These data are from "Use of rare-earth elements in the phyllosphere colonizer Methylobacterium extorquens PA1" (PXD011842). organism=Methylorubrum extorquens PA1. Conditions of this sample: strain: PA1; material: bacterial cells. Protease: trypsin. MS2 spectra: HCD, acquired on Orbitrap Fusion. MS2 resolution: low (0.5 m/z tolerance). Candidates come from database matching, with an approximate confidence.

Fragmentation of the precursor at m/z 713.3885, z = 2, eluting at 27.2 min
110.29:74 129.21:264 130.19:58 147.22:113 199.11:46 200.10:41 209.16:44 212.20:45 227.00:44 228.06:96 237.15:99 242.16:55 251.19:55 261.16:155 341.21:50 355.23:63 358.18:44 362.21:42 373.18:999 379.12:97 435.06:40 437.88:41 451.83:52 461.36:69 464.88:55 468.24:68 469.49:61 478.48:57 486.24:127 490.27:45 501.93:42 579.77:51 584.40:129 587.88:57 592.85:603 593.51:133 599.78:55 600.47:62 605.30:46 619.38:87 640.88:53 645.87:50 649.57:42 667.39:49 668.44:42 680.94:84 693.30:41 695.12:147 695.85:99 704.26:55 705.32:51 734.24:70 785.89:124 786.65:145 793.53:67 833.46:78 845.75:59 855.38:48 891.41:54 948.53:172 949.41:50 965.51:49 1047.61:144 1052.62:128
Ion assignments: 129.21 = y1-H2O; 147.22 = y1; 242.16 = b2; 261.16 = y2; 362.21 = b3-NH3; 379.12 = b3; 478.48 = b4; 592.85 = y11^2; 593.51 = b5; 619.38 = y6; 833.46 = y8; 948.53 = y9; 949.41 = y9 M+1; 965.51 = b9; 1047.61 = y10; 1052.62 = b10
Plausible peptides:
* KIHVDVDASSINK (0.99)
Mods: none; Elemental formula: C61H104N18O21; Precursor mass error: +0.1 ppm; Matched intensity: 36%; Bonds covered: 9 of 12; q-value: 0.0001